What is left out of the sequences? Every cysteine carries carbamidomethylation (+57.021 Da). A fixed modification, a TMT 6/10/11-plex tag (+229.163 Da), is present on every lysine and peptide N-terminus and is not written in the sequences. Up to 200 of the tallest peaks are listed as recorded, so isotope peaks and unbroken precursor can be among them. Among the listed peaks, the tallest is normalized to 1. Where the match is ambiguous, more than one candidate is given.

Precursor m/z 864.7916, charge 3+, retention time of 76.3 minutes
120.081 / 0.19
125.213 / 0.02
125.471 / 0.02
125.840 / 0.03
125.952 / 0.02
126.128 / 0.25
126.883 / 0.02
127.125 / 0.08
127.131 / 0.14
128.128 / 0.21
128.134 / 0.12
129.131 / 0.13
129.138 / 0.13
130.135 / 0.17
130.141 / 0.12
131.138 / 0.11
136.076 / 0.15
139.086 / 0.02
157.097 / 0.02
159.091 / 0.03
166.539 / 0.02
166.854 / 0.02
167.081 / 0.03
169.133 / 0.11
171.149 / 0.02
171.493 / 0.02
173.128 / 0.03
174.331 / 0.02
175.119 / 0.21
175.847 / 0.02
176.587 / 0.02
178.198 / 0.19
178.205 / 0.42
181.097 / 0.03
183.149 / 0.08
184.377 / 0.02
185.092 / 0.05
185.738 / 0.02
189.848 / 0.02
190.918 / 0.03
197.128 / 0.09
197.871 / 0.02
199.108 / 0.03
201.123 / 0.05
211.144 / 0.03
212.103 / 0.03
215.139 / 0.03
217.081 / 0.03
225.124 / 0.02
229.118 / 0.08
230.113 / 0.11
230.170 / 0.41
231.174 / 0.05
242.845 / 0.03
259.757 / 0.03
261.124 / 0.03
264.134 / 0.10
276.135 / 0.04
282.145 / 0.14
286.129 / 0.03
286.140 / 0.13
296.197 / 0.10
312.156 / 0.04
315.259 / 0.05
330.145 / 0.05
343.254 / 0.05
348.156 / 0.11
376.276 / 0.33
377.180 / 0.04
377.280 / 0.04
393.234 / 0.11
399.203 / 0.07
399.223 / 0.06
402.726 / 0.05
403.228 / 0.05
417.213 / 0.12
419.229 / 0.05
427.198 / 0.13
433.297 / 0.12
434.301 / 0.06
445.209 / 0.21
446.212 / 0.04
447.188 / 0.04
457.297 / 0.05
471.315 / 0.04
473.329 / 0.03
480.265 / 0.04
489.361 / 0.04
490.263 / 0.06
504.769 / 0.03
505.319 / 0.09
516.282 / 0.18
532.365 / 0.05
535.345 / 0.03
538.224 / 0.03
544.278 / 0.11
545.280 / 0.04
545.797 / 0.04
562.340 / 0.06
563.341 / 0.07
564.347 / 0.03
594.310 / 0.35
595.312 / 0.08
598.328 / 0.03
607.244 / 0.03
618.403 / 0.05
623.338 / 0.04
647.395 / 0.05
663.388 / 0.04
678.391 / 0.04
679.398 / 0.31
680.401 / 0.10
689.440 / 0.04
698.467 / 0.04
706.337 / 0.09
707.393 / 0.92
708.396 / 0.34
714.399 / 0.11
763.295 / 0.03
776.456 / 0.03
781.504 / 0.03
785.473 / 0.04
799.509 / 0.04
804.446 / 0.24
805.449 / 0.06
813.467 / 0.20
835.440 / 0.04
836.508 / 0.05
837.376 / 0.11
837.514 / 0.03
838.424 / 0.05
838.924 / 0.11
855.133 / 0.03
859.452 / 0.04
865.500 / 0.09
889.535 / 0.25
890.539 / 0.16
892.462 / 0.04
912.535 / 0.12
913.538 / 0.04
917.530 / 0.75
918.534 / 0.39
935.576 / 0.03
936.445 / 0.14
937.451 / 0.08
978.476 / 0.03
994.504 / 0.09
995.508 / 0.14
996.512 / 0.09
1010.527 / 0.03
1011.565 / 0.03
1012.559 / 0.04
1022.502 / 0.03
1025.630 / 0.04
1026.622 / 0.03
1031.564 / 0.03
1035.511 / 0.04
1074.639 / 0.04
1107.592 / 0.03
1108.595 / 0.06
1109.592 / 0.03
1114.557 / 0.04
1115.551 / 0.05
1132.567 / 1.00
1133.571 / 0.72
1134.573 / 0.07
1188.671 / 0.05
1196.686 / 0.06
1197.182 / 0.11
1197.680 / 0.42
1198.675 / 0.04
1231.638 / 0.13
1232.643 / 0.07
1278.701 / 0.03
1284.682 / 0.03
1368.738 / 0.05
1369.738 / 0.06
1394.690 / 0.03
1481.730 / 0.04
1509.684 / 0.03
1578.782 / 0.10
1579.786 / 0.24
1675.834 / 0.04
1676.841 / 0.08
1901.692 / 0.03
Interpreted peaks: 126.128 reporter, 127.125 reporter, 127.131 reporter, 128.128 reporter, 128.134 reporter, 129.131 reporter, 129.138 reporter, 130.135 reporter, 130.141 reporter, 131.138 reporter, 136.076 immonium Y, 175.119 y1, 230.170 tag ion, 231.174 tag ion isotope, 264.134 internal PPS-H2O, 282.145 internal PPS, 296.197 internal VPV, 330.145 internal PSY-H2O, 348.156 internal PSY, 377.180 y3, 393.234 b1, 417.213 internal VVMS, 445.209 internal PPSY, 446.212 internal PPSY isotope, 447.188 internal VMSE, 480.265 b2, 490.263 y4, 544.278 internal PPSYV, 545.280 internal PPSYV isotope, 594.310 b4, 595.312 b4 isotope, 679.398 a5, 680.401 a5 isotope, 706.337 y6, 707.393 b5, 708.396 b5 isotope, 776.456 a6, 804.446 b6, 805.449 b6 isotope, 837.376 y7, 838.424 y15^2+, 889.535 a7, 890.539 a7 isotope, 917.530 b7, 918.534 b7 isotope, 936.445 y8, 937.451 y8 isotope, 1035.511 y9, 1114.557 y10-H2O, 1115.551 y10-NH3, 1132.567 y10, 1133.571 y10 isotope, 1134.573 y10 2nd isotope, 1231.638 y11, 1232.643 y11 isotope, 1394.690 y12, 1481.730 y13, 1578.782 y14, 1675.834 y15, 1676.841 y15 isotope
Candidate peptides:
- YSGGLPLPPSYVPVVMSELSDR - very high
Modified residues: only the fixed ones; Formula: C115[13C]4H187N26[15N]O35S; Theoretical neutral mass: 2591.3508 Da; Error: +0.8 ppm; Explained intensity: 58%; Bonds covered: 18 of 21; Source protein: UDP-glucuronosyltransferase (Ugt2b34, Q8K154); Protein positions: 186-207

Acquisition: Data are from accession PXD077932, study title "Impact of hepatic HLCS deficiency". Species sampled: Mus musculus. The sample: run type: fraction series; material: liver; genotype: Hlcs floxed; time: 24 h fasted; tmt mix: eGFP-injected control and iCre-injected Hlcs liver knockout; fraction: 9. For digestion, trypsin was used. Data were collected with HCD fragmentation on Orbitrap Fusion Lumos.